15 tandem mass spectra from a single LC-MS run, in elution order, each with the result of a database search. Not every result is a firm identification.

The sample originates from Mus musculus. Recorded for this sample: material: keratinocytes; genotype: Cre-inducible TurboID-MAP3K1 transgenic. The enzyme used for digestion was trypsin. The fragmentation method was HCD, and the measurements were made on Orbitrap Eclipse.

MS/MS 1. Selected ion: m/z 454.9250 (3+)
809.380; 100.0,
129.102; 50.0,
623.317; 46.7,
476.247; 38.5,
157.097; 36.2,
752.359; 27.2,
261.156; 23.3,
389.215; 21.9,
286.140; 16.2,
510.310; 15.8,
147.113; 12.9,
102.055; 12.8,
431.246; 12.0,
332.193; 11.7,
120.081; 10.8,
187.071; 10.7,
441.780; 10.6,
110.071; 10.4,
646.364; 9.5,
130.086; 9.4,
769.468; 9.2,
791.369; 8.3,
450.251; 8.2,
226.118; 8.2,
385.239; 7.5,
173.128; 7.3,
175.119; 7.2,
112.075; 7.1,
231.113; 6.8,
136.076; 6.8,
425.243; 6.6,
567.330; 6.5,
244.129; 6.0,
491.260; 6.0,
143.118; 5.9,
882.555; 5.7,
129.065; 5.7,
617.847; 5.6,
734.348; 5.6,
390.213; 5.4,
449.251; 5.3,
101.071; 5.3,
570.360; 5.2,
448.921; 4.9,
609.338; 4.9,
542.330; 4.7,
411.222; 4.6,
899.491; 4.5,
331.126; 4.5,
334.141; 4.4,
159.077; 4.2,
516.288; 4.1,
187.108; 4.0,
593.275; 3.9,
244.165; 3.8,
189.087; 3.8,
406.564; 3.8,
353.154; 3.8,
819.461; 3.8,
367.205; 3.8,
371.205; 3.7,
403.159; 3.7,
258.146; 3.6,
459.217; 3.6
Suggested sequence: unassigned

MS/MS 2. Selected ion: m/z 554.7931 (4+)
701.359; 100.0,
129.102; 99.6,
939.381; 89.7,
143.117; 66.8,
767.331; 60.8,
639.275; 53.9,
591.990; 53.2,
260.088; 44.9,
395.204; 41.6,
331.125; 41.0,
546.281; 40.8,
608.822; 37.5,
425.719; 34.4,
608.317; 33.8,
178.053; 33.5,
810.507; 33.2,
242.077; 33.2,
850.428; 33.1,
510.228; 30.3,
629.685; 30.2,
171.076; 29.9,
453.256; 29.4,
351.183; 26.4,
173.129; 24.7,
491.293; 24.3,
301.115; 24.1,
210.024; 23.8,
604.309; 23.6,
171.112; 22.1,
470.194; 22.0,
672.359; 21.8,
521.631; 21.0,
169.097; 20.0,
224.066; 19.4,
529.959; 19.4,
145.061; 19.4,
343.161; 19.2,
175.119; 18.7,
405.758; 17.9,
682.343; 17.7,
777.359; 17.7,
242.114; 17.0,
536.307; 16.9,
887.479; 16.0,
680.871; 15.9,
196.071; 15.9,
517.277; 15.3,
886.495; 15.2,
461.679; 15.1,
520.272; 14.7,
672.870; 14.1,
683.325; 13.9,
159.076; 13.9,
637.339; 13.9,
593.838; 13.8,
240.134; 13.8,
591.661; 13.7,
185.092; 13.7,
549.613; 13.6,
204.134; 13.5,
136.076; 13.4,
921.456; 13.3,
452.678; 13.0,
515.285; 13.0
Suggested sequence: (fo)-SSGALSVDKKPTSTKPSSSAPR
Match probability: 0.25
Close rivals: S(fo)SGALSVDKKPTSTKPSSSAPR (0.05); SS(fo)GALSVDKKPTSTKPSSSAPR (0.05)
The peaks do not settle the modification site.
Annotation for the leading candidate: 175.119 y1, 517.277 y5, 604.309 y6, 701.359 y7, 351.183 y7++, 608.317 y12++, 672.359 y13++, 591.661 y17+++, 260.088 b3, 331.125 b4, 242.077 b3-H2O, 343.161 int SSAP, 515.285 int PTSTK, 608.822 y12++ M+1

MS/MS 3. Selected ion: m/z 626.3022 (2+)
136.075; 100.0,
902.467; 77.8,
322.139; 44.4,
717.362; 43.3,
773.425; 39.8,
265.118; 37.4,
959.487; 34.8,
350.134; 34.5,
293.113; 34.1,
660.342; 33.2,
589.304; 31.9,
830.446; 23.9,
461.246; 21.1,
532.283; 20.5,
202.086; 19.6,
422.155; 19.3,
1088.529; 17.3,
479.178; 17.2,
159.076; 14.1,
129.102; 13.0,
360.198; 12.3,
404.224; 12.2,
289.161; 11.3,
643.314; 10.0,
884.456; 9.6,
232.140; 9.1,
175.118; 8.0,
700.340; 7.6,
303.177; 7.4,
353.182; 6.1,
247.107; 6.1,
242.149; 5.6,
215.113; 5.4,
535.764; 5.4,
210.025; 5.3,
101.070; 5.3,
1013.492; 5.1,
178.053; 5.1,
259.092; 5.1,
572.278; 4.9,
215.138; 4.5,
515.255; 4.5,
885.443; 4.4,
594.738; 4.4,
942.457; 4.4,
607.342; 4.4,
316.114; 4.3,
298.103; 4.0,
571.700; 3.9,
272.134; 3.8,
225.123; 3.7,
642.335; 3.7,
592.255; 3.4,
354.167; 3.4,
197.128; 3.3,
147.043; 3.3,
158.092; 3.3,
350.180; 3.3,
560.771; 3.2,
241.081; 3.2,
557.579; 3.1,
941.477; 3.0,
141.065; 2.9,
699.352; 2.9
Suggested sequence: YE(cam)ELQQTAGR
Match probability: 0.60
Close rivals: YEE(cam)LQQTAGR (0.10); (cam)-YEELQQTAGR (0.05)
The peaks do not settle the modification site.
Annotation for the leading candidate: 175.118 y1, 232.140 y2, 303.177 y3, 404.224 y4, 532.283 y5, 660.342 y6, 773.425 y7, 902.467 y8, 1088.529 y9, 350.134 b2, 479.178 b3, 592.255 b4, 158.092 y1-NH3, 215.113 y2-NH3, 515.255 y5-NH3, 642.335 y6-H2O, 643.314 y6-NH3, 884.456 y8-H2O, 885.443 y8-NH3, 535.764 y9-H2O++, 322.139 a2, 242.149 int LQ, 298.103 int E(cam)E-H2O, 316.114 int E(cam)E, 101.070 immonium Q, 136.075 immonium Y

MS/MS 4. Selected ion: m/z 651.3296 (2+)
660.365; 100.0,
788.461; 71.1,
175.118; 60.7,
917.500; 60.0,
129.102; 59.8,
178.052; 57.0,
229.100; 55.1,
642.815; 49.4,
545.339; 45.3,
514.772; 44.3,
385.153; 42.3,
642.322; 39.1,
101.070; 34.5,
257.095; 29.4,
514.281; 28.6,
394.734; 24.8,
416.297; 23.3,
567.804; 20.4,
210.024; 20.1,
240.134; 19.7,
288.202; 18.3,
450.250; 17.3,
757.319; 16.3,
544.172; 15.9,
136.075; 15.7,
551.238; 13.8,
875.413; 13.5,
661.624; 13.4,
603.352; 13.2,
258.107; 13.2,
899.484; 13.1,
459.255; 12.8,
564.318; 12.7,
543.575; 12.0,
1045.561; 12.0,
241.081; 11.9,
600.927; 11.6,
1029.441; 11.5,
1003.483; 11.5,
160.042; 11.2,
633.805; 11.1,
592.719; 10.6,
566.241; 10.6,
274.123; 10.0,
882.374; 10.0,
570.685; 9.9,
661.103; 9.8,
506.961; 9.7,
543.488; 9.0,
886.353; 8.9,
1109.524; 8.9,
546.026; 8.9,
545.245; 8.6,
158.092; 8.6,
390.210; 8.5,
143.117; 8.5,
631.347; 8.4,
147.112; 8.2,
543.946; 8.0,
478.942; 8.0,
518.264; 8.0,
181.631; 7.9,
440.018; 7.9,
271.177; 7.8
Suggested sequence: C(pyrocam)IQEKDEKLR
Match probability: 0.75
Annotation: 175.118 y1, 288.202 y2, 416.297 y3, 545.339 y4, 660.365 y5, 788.461 y6, 394.734 y6++, 917.500 y7, 459.255 y7++, 1045.561 y8, 257.095 b2, 385.153 b3, 757.319 b6, 886.353 b7, 158.092 y1-NH3, 271.177 y2-NH3, 899.484 y7-H2O, 450.250 y7-H2O++, 514.281 y8-H2O++, 514.772 y8-NH3++, 1109.524 b9-H2O, 229.100 a2, 642.322 precursor-H2O++, 642.815 precursor-NH3++, 258.107 int QE, 101.070 immonium Q

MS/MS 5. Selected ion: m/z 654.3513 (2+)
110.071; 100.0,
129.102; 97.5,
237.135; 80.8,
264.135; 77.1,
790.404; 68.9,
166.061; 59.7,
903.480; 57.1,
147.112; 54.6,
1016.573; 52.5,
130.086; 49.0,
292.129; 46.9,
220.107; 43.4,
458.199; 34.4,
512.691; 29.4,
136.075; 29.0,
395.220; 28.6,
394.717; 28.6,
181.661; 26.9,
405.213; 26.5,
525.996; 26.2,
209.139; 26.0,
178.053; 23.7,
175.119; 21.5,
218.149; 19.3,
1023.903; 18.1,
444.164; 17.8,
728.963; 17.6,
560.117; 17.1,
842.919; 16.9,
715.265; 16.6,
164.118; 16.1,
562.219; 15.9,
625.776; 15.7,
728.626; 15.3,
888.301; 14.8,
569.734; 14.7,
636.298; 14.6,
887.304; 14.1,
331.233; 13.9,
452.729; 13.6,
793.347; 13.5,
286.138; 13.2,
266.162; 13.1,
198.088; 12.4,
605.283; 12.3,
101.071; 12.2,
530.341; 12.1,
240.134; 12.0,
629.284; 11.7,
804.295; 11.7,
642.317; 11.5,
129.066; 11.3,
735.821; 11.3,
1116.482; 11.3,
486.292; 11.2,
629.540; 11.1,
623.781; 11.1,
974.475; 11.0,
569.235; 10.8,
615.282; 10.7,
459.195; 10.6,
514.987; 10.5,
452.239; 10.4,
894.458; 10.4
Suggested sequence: (cam)-AYLLGKEEATR
Match probability: 0.55
Annotation: 175.119 y1, 605.283 y5, 790.404 y7, 903.480 y8, 1016.573 y9, 129.066 b1, 292.129 b2, 405.213 b3, 101.071 a1, 264.135 a2, 136.075 immonium Y

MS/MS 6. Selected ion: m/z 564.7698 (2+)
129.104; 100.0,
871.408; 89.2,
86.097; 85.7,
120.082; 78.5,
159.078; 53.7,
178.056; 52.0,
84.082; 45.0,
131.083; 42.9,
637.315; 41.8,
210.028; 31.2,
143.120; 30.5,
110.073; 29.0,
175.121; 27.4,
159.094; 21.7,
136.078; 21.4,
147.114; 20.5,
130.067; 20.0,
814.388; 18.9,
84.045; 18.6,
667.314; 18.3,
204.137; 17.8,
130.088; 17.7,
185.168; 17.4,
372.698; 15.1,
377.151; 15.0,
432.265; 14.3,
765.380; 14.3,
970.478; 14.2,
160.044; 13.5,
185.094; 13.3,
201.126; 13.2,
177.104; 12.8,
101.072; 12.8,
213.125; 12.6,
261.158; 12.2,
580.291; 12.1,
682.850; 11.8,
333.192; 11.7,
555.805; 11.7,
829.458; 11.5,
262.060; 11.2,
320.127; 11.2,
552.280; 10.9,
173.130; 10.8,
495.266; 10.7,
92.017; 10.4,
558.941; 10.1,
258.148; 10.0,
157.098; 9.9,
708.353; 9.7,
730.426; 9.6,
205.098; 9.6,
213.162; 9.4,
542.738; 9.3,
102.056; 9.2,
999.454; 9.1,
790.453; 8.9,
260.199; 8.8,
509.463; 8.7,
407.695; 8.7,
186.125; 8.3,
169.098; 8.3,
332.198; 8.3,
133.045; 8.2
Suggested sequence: SAVGFD(cam)YQGK
Match probability: 0.75
Annotation: 147.114 y1, 204.137 y2, 332.198 y3, 495.266 y4, 667.314 y5, 814.388 y6, 407.695 y6++, 871.408 y7, 970.478 y8, 159.078 b2, 258.148 b3, 129.104 y1-H2O, 130.088 y1-NH3, 186.125 y2-H2O, 131.083 a2, 377.151 int GFD(cam), 84.045 immonium Q-NH3, 84.082 immonium K-NH3, 101.072 immonium Q, 120.082 immonium F, 136.078 immonium Y

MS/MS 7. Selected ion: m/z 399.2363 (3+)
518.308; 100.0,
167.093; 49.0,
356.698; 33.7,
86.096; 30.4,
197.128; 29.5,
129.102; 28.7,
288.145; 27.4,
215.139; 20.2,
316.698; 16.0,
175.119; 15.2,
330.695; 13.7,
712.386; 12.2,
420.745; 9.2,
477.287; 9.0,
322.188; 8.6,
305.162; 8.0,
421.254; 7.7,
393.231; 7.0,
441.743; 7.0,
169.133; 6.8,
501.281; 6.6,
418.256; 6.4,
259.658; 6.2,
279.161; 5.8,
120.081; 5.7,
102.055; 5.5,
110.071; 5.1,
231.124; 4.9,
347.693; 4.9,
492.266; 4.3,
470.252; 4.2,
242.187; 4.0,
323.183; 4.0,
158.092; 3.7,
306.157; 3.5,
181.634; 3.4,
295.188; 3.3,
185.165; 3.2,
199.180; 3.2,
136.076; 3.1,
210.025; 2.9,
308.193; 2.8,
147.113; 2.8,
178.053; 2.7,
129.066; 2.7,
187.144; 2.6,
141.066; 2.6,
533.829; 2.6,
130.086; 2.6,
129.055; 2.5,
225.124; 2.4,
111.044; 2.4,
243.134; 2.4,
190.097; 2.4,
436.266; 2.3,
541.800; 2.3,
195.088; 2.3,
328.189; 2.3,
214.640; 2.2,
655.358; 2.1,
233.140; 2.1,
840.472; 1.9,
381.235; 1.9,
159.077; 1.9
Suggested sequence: ELLKH(cam)PVFR
Match probability: 0.75
Annotation: 175.119 y1, 322.188 y2, 421.254 y3, 518.308 y4, 259.658 y4++, 712.386 y5, 356.698 y5++, 420.745 y6++, 477.287 y7++, 533.829 y8++, 243.134 b2, 158.092 y1-NH3, 305.162 y2-NH3, 501.281 y4-NH3, 225.124 b2-H2O, 330.695 b5-H2O++, 102.055 a1, 215.139 a2, 393.231 precursor-H2O+++, 169.133 int PV-CO, 197.128 int PV, 242.187 int LK, 295.188 int KH(cam)-CO, 323.183 int KH(cam), 436.266 int LKH(cam), 86.096 immonium L/I, 110.071 immonium H, 120.081 immonium F

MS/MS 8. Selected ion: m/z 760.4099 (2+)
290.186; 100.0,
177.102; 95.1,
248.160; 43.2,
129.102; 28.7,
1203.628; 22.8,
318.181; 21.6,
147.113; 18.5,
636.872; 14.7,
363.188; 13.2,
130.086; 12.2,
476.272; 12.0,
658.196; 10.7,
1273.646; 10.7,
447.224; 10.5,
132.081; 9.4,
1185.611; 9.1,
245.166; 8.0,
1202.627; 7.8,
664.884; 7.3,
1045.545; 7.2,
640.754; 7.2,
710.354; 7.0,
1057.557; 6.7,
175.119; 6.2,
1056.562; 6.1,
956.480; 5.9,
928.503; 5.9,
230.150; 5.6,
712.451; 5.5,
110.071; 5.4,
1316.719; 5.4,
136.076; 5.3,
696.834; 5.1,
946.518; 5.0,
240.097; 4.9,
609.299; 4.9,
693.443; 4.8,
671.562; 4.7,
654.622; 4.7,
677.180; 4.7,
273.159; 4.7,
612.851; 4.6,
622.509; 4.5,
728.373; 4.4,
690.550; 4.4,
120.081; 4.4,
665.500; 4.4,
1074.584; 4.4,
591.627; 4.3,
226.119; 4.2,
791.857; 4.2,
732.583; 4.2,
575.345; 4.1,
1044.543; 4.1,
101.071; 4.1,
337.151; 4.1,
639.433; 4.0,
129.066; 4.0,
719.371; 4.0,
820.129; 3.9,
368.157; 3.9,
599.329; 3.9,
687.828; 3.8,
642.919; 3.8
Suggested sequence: (cam)-FLEQQNKVLDTK
Match probability: 0.75
Annotation: 147.113 y1, 248.160 y2, 363.188 y3, 476.272 y4, 575.345 y5, 1202.627 y10, 318.181 b2, 447.224 b3, 1044.543 b8, 129.102 y1-H2O, 130.086 y1-NH3, 230.150 y2-H2O, 928.503 y8-NH3, 1056.562 y9-NH3, 1185.611 y10-NH3, 177.102 a1, 290.186 a2, 101.071 immonium Q, 120.081 immonium F, 1057.557 y9-NH3 M+1

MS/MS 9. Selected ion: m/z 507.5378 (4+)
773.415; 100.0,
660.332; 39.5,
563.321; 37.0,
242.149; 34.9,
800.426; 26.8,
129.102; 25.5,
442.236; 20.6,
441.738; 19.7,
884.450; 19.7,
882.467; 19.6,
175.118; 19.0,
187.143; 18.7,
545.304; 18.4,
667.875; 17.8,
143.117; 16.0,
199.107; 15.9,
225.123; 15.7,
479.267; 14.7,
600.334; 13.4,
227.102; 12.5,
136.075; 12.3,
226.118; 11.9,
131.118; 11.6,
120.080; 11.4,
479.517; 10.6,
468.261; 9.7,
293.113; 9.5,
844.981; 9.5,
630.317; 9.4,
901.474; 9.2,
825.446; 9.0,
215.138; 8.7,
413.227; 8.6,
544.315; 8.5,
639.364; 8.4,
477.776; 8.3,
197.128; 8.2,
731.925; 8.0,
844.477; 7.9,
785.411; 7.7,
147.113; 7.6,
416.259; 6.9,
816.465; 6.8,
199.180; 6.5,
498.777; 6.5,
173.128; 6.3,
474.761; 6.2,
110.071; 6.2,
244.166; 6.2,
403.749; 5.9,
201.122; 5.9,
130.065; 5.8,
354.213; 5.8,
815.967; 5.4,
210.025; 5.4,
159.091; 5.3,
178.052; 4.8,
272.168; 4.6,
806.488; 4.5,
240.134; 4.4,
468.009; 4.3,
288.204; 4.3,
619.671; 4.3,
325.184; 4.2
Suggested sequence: LPEPQKPQVKPPE(cam)DIVR
Match probability: 0.20
Close rivals: LPEPQKPQVKPPED(cam)IVR (0.15)
The peaks do not settle the modification site.
Annotation for the leading candidate: 175.118 y1, 785.411 y6, 882.467 y7, 441.738 y7++, 667.875 y11++, 731.925 y12++, 844.477 y14++, 563.321 y14+++, 479.267 y16++++, 773.415 b7-NH3, 901.474 b8-NH3, 325.184 int PQV, 354.213 int PQK, 442.236 y7++ M+1, 479.517 y16++++ M+1, 844.981 y14++ M+1

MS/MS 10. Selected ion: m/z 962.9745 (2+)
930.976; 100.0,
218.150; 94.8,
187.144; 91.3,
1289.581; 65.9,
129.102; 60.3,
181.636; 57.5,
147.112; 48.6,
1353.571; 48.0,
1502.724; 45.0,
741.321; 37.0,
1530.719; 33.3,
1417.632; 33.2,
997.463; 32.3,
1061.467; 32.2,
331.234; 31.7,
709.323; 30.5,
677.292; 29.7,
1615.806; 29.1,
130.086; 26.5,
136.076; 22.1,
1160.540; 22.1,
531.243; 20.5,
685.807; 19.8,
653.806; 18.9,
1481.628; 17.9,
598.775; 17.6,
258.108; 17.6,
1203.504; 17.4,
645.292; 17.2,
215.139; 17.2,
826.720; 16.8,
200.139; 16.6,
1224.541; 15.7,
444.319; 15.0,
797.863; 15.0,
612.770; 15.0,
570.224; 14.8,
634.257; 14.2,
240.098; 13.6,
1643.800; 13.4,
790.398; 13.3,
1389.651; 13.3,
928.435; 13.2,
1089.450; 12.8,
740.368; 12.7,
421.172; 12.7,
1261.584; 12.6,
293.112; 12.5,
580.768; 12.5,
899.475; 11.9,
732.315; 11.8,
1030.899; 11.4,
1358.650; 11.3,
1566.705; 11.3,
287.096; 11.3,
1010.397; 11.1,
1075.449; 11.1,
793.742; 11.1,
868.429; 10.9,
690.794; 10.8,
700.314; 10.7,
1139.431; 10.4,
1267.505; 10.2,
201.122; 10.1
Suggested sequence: TLNDM(ox)RQE(cam)YEQLIAK
Match probability: 0.40
Close rivals: TLND(cam)M(ox)RQEYEQLIAK (0.35)
The peaks do not settle the modification site.
Annotation for the leading candidate: 147.112 y1, 218.150 y2, 331.234 y3, 444.319 y4, 215.139 b2, 1061.467 b8, 531.243 b8++, 1224.541 b9, 612.770 b9++, 1353.571 b10, 677.292 b10++, 1481.628 b11, 741.321 b11++, 797.863 b12++, 129.102 y1-H2O, 130.086 y1-NH3, 200.139 y2-H2O, 201.122 y2-NH3, 1160.540 b9-CH4SO, 1289.581 b10-CH4SO, 1417.632 b11-CH4SO, 732.315 b11-H2O++, 1530.719 b12-CH4SO, 1643.800 b13-CH4SO, 187.144 a2, 930.976 precursor-CH4SO++, 421.172 int YEQ, 136.076 immonium Y

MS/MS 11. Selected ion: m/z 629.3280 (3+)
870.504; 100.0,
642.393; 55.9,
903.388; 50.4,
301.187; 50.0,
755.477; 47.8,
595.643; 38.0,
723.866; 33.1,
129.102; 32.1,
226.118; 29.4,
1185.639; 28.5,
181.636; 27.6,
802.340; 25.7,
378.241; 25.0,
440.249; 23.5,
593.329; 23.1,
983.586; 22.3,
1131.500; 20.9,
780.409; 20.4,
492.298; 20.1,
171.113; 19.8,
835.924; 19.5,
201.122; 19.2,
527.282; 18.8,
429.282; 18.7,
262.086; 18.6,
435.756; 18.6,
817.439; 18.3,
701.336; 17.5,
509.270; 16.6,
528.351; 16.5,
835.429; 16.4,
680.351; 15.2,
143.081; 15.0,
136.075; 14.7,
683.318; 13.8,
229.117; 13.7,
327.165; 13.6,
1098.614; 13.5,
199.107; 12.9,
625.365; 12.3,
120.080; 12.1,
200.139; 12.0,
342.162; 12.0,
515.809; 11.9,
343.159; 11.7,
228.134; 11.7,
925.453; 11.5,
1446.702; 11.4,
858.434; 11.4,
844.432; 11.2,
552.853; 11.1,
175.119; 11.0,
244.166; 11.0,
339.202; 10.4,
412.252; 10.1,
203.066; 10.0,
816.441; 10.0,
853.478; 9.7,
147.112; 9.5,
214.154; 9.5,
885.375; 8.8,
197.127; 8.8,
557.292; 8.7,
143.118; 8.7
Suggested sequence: not identified

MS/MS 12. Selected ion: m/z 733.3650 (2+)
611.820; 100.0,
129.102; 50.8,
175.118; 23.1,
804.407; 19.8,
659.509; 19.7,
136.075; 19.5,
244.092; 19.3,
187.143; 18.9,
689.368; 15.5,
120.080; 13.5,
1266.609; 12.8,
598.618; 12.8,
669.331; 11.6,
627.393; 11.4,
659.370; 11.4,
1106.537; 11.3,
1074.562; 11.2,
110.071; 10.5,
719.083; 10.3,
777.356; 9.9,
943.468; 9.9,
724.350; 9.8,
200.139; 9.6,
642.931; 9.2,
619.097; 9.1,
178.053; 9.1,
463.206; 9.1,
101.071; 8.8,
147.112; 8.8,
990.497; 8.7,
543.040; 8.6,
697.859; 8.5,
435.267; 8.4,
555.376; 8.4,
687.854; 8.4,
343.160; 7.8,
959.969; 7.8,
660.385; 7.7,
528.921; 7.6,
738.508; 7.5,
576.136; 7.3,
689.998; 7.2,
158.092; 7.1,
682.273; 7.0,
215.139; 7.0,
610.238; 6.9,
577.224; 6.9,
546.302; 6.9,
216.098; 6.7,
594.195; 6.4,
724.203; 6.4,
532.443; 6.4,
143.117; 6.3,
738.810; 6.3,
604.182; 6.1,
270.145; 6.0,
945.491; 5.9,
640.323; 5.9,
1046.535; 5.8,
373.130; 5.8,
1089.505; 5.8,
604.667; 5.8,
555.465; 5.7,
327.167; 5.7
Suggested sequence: (cam)-ADVYRDILAC(cam)GR
Match probability: 0.65
Close rivals: AD(cam)VYRDILAC(cam)GR (0.05)
The peaks do not settle the modification site.
Annotation for the leading candidate: 175.118 y1, 463.206 y4, 689.368 y6, 804.407 y7, 611.820 y10++, 669.331 y11++, 244.092 b2, 343.160 b3, 777.356 b6, 1074.562 b9, 158.092 y1-NH3, 943.468 y8-NH3, 1106.537 y9-NH3, 101.071 a1, 216.098 a2, 724.350 precursor-H2O++, 136.075 immonium Y

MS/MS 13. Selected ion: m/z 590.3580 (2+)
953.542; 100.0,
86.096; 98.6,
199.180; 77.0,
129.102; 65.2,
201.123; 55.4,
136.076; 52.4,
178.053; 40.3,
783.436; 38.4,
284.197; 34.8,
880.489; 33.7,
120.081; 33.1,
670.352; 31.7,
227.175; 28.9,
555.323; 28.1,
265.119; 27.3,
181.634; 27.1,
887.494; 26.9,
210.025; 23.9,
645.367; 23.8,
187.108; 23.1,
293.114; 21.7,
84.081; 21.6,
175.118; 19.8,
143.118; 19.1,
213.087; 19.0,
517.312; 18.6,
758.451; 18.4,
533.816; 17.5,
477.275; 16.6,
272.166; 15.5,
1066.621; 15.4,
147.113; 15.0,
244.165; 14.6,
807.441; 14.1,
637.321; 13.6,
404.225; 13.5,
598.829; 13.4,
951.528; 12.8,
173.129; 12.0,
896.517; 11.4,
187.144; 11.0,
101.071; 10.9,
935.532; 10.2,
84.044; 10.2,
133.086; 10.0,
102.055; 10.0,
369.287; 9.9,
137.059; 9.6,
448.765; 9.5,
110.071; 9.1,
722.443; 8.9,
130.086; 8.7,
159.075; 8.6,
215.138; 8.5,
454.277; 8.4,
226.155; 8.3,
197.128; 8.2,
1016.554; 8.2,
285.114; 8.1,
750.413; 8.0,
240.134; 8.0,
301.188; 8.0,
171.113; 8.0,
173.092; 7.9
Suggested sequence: ILGLLDTH(cam)LK
Match probability: 0.75
Annotation: 147.113 y1, 454.277 y3, 555.323 y4, 670.352 y5, 783.436 y6, 896.517 y7, 448.765 y7++, 953.542 y8, 477.275 y8++, 1066.621 y9, 533.816 y9++, 227.175 b2, 284.197 b3, 129.102 y1-H2O, 130.086 y1-NH3, 935.532 y8-H2O, 199.180 a2, 143.118 int LG-CO, 171.113 int LG, 84.081 immonium K-NH3, 86.096 immonium L/I, 110.071 immonium H

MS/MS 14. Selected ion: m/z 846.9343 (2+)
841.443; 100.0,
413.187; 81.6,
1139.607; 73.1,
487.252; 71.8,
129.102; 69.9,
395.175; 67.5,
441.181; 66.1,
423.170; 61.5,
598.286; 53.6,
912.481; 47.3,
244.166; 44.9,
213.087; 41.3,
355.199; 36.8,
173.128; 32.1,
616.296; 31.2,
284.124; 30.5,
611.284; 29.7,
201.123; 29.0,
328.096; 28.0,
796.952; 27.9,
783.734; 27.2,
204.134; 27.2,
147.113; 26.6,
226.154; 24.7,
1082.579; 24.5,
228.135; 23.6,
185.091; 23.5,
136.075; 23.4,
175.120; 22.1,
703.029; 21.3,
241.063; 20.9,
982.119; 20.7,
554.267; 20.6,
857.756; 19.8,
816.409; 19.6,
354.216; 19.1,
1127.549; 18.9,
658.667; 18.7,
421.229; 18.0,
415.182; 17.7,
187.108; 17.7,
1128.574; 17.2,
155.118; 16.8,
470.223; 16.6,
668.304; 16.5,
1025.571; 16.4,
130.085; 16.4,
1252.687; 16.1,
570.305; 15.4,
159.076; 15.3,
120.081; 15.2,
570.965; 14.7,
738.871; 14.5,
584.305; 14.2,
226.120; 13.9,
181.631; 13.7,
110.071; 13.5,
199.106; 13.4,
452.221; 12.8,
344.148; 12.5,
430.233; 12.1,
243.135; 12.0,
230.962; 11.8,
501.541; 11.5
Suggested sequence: C(pyrocam)PSILGGLAPEKDQPK
Match probability: 0.75
Annotation: 147.113 y1, 244.166 y2, 487.252 y4, 841.443 y7, 912.481 y8, 1025.571 y9, 1082.579 y10, 1139.607 y11, 570.305 y11++, 1252.687 y12, 241.063 b2, 328.096 b3, 441.181 b4, 554.267 b5, 611.284 b6, 668.304 b7, 129.102 y1-H2O, 130.085 y1-NH3, 226.154 y2-H2O, 354.216 y3-H2O, 355.199 y3-NH3, 470.223 y4-NH3, 423.170 b4-H2O, 413.187 a4, 173.128 int SI-CO, 185.091 int PS, 201.123 int SI, 226.120 int QP, 228.135 int LGG, 598.286 int PEKDQ

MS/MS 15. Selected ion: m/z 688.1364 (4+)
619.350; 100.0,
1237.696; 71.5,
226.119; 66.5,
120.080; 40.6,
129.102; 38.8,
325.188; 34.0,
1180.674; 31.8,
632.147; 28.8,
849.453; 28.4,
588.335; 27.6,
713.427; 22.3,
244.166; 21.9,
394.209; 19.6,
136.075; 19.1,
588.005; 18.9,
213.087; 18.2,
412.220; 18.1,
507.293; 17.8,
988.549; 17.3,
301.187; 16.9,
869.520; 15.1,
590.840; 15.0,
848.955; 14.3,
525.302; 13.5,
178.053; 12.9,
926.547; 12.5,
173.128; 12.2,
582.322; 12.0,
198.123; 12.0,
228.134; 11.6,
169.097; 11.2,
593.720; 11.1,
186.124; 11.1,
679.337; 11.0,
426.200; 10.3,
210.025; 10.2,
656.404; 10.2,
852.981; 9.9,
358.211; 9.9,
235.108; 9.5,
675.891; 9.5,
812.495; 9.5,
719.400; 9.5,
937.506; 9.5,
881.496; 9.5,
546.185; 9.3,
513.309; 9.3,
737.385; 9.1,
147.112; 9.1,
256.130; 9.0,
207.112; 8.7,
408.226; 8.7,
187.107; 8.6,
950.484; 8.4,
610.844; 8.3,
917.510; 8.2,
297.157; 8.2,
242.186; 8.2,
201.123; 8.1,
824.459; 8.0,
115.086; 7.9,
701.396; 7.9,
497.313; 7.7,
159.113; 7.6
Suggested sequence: IKAPSFSVSAPQVSIPDVNVNLK(cam)GPK
Match probability: 0.70
Annotation: 147.112 y1, 244.166 y2, 301.187 y3, 713.427 y6, 812.495 y7, 926.547 y8, 513.309 y9++, 1237.696 y11, 619.350 y11++, 675.891 y12++, 719.400 y13++, 881.496 y16++, 588.005 y16+++, 242.186 b2, 497.313 b5, 917.510 b9, 988.549 b10, 129.102 y1-H2O, 610.844 y11-NH3++, 824.459 y15-NH3++, 256.130 int APS, 297.157 int APQ, 325.188 int PQV, 412.220 int PQVS, 426.200 int PDVN, 525.302 int PQVSI, 120.080 immonium F, 588.335 y16+++ M+1